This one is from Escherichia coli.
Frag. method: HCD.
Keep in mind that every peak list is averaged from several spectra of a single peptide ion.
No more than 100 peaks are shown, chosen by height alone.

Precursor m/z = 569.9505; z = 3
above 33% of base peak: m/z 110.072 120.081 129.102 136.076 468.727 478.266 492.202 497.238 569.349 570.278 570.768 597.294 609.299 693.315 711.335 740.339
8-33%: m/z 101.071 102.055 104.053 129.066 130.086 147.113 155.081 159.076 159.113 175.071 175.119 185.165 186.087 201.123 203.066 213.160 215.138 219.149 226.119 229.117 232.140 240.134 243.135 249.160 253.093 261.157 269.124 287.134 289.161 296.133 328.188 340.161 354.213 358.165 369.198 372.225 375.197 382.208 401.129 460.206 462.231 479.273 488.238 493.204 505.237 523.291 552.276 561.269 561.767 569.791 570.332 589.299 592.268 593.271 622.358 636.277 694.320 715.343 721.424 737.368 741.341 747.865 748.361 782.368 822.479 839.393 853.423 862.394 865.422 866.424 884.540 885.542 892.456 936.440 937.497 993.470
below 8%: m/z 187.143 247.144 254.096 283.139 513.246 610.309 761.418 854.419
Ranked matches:
1) EKQSLEQGAMQPSFK: 0.99
PTMs: none
Calculated mass: 1706.8298 Da
Source protein: Acetate kinase EutQ (eutQ, P76555)
Stretches of unproven order: E1-L5, G8-A9, M10-Q11, P12-F14
Fragment assignments:
- immonium Q, 101.071
- a1, 102.055
- immonium M, 104.053
- immonium F, 120.081
- y1-H2O, 129.102
- y1-NH3, 130.086
- y1, 147.113
- b2-H2O, 240.134
- y4, 478.266
- y4 M+1, 479.273
- y9-H2O++, 488.238
- y9++, 497.238
- y10++, 561.767
- y5-NH3, 589.299
- y11-H2O++, 609.299
- y6, 737.368
- p++, 854.419
- y8, 865.422
- y8 M+1, 866.424
- y9, 993.470